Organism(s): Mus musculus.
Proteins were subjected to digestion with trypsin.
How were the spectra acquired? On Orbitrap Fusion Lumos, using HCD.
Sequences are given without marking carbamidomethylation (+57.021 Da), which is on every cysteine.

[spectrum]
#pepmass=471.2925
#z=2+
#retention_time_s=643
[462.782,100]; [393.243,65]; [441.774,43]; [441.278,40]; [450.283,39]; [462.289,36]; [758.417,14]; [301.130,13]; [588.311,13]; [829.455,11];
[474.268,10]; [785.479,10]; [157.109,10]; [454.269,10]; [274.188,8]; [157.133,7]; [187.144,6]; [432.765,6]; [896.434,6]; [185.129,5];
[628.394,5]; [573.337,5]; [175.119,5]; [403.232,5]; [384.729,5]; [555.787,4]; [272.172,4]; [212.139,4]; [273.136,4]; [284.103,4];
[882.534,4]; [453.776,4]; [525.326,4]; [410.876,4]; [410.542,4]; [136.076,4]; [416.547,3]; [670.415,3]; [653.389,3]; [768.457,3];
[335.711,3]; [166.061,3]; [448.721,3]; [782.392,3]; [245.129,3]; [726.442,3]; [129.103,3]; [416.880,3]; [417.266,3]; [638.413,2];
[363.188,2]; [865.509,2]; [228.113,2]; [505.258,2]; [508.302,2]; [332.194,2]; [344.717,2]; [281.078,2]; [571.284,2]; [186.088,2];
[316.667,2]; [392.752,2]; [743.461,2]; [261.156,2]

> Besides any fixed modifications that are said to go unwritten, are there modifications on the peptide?
Modifications to report: none.

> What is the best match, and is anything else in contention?
RFIPRPR [high]

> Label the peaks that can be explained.
ion	m/z
y1 +R	175.119
y2 +P	272.172
y4 +PR	525.326
y5 +I	638.413
y6 +F	785.479
y6++	393.243
b3 +RFI	417.266
b5 +PR	670.415
b5++	335.711
y1-H2O	157.109
y4-NH3	508.302
y6-NH3	768.457
y6-NH3++	384.729
b5-NH3	653.389
p-H2O++	462.289
p-NH3++	462.782

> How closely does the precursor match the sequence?
Error in ppm: -1.5 (calculated m/z 471.2932).

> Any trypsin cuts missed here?
n = 1; after R1.